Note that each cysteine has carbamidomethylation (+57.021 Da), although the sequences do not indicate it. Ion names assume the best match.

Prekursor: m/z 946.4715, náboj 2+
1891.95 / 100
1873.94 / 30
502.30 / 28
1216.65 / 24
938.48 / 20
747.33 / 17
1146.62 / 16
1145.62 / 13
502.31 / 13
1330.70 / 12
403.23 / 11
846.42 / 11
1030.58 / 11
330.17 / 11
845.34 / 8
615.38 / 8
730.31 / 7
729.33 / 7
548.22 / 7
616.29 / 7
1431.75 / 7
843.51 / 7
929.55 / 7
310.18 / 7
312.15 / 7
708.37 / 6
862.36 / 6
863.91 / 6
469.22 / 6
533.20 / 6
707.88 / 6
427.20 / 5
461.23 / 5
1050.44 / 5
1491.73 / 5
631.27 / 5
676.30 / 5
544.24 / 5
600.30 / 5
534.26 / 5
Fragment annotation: 403.23 y3 +EVR; 502.30 y4 +V; 615.38 y5 +I; 929.55 y8 +SLN; 1030.58 y9 +T; 1145.62 y10 +D; 1216.65 y11 +A; 1330.70 y12 +N; 1431.75 y13 +T; 846.42 y15(2+) +EM; 330.17 b3 +LSE; 676.30 b6 +MTN; 747.33 b7 +A; 862.36 b8 +D; 1050.44 b10 +TS; 312.15 b3-H2O; 544.24 b5-H2O; 729.33 b7-H2O; 730.31 b7-NH3; 845.34 b8-NH3; 1891.95 precursor; 1146.62 y10 13C
Sequence: LSEMTNADTSLNIVEVR, 99%
Modifications: none; Chemical formula: C78H134N22O30S; Calculated mass: 1890.9357 Da; Error: -3.8 ppm; Intensity explained: 69%; Cleavages seen: 12 of 16; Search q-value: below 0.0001; Source protein: Small ribosomal subunit protein uS3 (rpsC, Q57CR4); Taxon: Brucella abortus; Measured neutral mass: 1890.928 Da

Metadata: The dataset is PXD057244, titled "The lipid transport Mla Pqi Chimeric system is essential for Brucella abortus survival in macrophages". The analysed material came from Brucella abortus. The sample: material: cell lysate; extract: Strep-tag affinity pull-down of MpcA (MagStrep XT beads). The protein sample was treated with trypsin for digestion. Acquisition instrument: timsTOF Pro.